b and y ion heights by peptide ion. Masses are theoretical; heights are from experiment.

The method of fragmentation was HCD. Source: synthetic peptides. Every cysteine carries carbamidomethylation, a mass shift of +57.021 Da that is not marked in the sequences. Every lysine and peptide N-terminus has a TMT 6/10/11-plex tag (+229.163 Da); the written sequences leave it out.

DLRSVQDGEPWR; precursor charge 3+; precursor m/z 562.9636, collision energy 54
175.119 ... 730 = y1
307.695 ... 140 = b3++
345.197 ... 1000 = b1
351.211 ... 40 = b4++
361.198 ... 80 = y2
400.745 ... 50 = b5++
458.251 ... 200 = y3
464.774 ... 50 = b6++
522.288 ... 140 = b7++
550.799 ... 20 = b8++
614.382 ... 20 = b3
644.315 ... 100 = y5

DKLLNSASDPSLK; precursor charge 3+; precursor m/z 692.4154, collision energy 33
337.226 ... 140 = y4++
345.197 ... 140 = b1
351.731 ... 80 = b2++
376.276 ... 310 = y1
408.273 ... 160 = b3++
464.815 ... 220 = b4++
489.360 ... 140 = y2
521.837 ... 290 = b5++
565.353 ... 290 = b6++
576.392 ... 170 = y3
600.871 ... 210 = b7++
644.387 ... 130 = b8++
673.445 ... 1000 = y4
687.396 ... 10 = y11++
701.901 ... 960 = b9++
750.427 ... 10 = b10++
788.472 ... 60 = y5
793.943 ... 30 = b11++
815.539 ... 40 = b3
850.485 ... 10 = b12++
866.024 ... 40 = y12++
875.504 ... 80 = y6
928.623 ... 20 = b4
946.541 ... 30 = y7
1033.573 ... 30 = y8
1042.666 ... 30 = b5
1129.698 ... 10 = b6
1147.616 ... 30 = y9
1200.735 ... 10 = b7
1402.794 ... 70 = b9

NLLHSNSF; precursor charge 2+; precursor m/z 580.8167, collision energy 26
166.086 ... 40 = y1
253.118 ... 130 = y2
344.213 ... 40 = b1
354.224 ... 420 = b4++
367.161 ... 50 = y3
397.740 ... 380 = b5++
454.193 ... 80 = y4
454.761 ... 700 = b6++
457.297 ... 160 = b2
498.277 ... 1000 = b7++
570.381 ... 760 = b3
591.252 ... 210 = y5
707.440 ... 680 = b4
794.472 ... 210 = b5

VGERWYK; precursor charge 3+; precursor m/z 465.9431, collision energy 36
270.173 ... 10 = y2++
329.239 ... 210 = b1
336.206 ... 480 = b4++
363.213 ... 10 = y3++
376.276 ... 1000 = y1
386.260 ... 210 = b2
429.245 ... 50 = b5++
441.263 ... 250 = y4++
505.785 ... 20 = y5++
510.777 ... 80 = b6++
515.303 ... 390 = b3
534.295 ... 240 = y6++
539.339 ... 950 = y2
671.404 ... 50 = b4
725.418 ... 460 = y3
1020.546 ... 30 = b6

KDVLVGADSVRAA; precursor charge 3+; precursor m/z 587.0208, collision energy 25
161.092 ... 30 = y2
294.218 ... 40 = b1++
351.731 ... 960 = b2++
401.265 ... 410 = b3++
457.807 ... 510 = b4++
503.294 ... 470 = y5
507.342 ... 650 = b5++
535.852 ... 120 = b6++
571.371 ... 160 = b7++
618.321 ... 50 = y6
628.884 ... 1000 = b8++
672.400 ... 80 = b9++
689.358 ... 30 = y7
721.935 ... 50 = b10++
746.379 ... 240 = y8
845.448 ... 170 = y9
958.532 ... 90 = y10
1057.600 ... 170 = y11

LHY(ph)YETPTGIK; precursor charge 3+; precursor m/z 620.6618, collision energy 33
240.660 ... 40 = b2++
324.218 ... 30 = y4++
343.254 ... 60 = b1
362.175 ... 420 = b3++
372.744 ... 900 = y5++
376.276 ... 660 = y1
423.268 ... 170 = y6++
443.707 ... 400 = b4++
480.313 ... 230 = b2
489.360 ... 180 = y2
508.228 ... 990 = b5++
546.381 ... 830 = y3
558.752 ... 580 = b6++
607.278 ... 80 = b7++
647.429 ... 600 = y4
657.802 ... 30 = b8++
723.343 ... 190 = b3
744.482 ... 1000 = y5
845.529 ... 110 = y6
886.406 ... 90 = b4
974.572 ... 40 = y7
1015.449 ... 320 = b5
1116.496 ... 260 = b6

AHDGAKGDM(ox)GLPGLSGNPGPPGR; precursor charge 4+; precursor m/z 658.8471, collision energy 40
175.119 ... 90 = y1
213.627 ... 120 = y4++
219.637 ... 70 = b2++
232.140 ... 20 = y2
277.150 ... 110 = b3++
290.664 ... 220 = y6++
301.207 ... 120 = b1
305.661 ... 160 = b4++
329.193 ... 120 = y3
341.180 ... 50 = b5++
346.875 ... 80 = b6+++
365.882 ... 60 = b7+++
404.224 ... 500 = b8+++
426.246 ... 330 = y4
438.266 ... 130 = b2
453.236 ... 240 = b9+++
472.243 ... 380 = b10+++
483.267 ... 340 = y5
509.938 ... 50 = b11+++
519.808 ... 160 = b6++
548.319 ... 60 = b7++
553.293 ... 380 = b3
561.296 ... 10 = b13+++
580.320 ... 1000 = y6
605.833 ... 570 = b8++
610.315 ... 30 = b4
679.350 ... 90 = b9++
681.352 ... 50 = b5
694.363 ... 130 = y7
707.861 ... 410 = b10++
751.385 ... 290 = y8
764.403 ... 330 = b11++
838.417 ... 370 = y9
841.440 ... 70 = b13++
897.982 ... 10 = b14++
951.501 ... 90 = y10
1008.522 ... 180 = y11
1105.575 ... 690 = y12
1210.658 ... 20 = b8

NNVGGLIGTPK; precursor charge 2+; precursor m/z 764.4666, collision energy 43
344.213 ... 340 = b1
376.276 ... 190 = y1
458.256 ... 580 = b2
473.328 ... 1000 = y2
557.324 ... 200 = b3
574.376 ... 70 = y3
614.346 ... 130 = b4
631.398 ... 220 = y4
671.367 ... 350 = b5
744.482 ... 80 = y5
784.451 ... 310 = b6
857.566 ... 10 = y6
897.536 ... 120 = b7
914.587 ... 20 = y7
954.557 ... 100 = b8
971.609 ... 60 = y8
1055.605 ... 50 = b9
1070.677 ... 10 = y9

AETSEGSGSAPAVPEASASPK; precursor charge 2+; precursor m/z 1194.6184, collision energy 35
301.207 ... 80 = b1
376.276 ... 110 = y1
430.250 ... 160 = b2
473.328 ... 890 = y2
531.298 ... 110 = b3
560.361 ... 300 = y3
618.330 ... 100 = b4
631.398 ... 120 = y4
718.430 ... 140 = y5
747.372 ... 200 = b5
789.467 ... 160 = y6
804.394 ... 100 = b6
891.426 ... 140 = b7
918.509 ... 30 = y7
948.447 ... 120 = b8
1015.562 ... 1000 = y8
1035.479 ... 340 = b9
1106.516 ... 580 = b10
1114.631 ... 90 = y9
1203.569 ... 50 = b11
1274.606 ... 380 = b12
1282.720 ... 310 = y11
1353.758 ... 50 = y12
1373.675 ... 520 = b13
1440.790 ... 20 = y13
1497.811 ... 40 = y14
1584.843 ... 10 = y15
1599.770 ... 40 = b15
1641.865 ... 40 = y16
1670.807 ... 20 = b16
1770.907 ... 10 = y17
1828.876 ... 10 = b18
1857.939 ... 20 = y18
1915.908 ... 30 = b19

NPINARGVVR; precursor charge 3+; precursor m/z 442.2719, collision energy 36
175.119 ... 690 = y1
274.187 ... 40 = y2
329.211 ... 40 = y6++
344.213 ... 1000 = b1
373.256 ... 20 = y3
430.277 ... 240 = y4
441.266 ... 80 = b2
448.269 ... 60 = b6++
476.780 ... 80 = b7++
491.301 ... 290 = y9++
526.314 ... 160 = b8++
575.848 ... 170 = b9++
668.393 ... 70 = b4
739.430 ... 40 = b5
771.458 ... 20 = y7

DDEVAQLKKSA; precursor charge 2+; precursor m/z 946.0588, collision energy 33
345.197 ... 1000 = b1
460.224 ... 730 = b2
534.345 ... 280 = y3
566.876 ... 110 = y6++
589.267 ... 530 = b3
602.395 ... 100 = y7++
651.929 ... 140 = y8++
679.390 ... 160 = b8++
688.335 ... 340 = b4
716.450 ... 270 = y9++
759.372 ... 290 = b5
773.964 ... 420 = y10++
858.019 ... 360 = b9++
887.431 ... 380 = b6
891.603 ... 340 = y4
901.535 ... 390 = b10++
1000.515 ... 180 = b7
1004.687 ... 200 = y5
1132.745 ... 210 = y6
1203.782 ... 320 = y7
1302.851 ... 110 = y8
1357.773 ... 180 = b8
1431.894 ... 190 = y9
1546.921 ... 90 = y10